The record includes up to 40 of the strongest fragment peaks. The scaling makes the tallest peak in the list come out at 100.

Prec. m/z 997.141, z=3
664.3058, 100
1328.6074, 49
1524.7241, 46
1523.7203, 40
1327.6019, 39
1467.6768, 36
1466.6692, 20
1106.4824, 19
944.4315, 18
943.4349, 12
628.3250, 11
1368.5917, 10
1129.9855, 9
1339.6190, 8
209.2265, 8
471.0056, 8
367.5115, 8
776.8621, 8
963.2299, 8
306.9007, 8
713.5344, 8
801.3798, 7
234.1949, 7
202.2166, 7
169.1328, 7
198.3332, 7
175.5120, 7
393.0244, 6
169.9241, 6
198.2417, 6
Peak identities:
- 1327.6019: y12
- 664.3058: y12^2+
- 1523.7203: y14 +PV
- 628.3250: b5
- 943.4349: b8 +EGE
- 1106.4824: b9 +Y
- 1466.6692: b12 +FNV
- 1328.6074: y12 isotope
- 1524.7241: y14 isotope
Peptide candidates:
1. [+57.0215]-LLSQEEGEYFNVPVPPEGSEANEELR (35%)

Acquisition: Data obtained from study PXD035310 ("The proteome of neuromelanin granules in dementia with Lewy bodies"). Biological source: Homo sapiens. Peptides were generated by digestion with trypsin. Spectra were acquired by HCD fragmentation; the instrument was Orbitrap Fusion Lumos.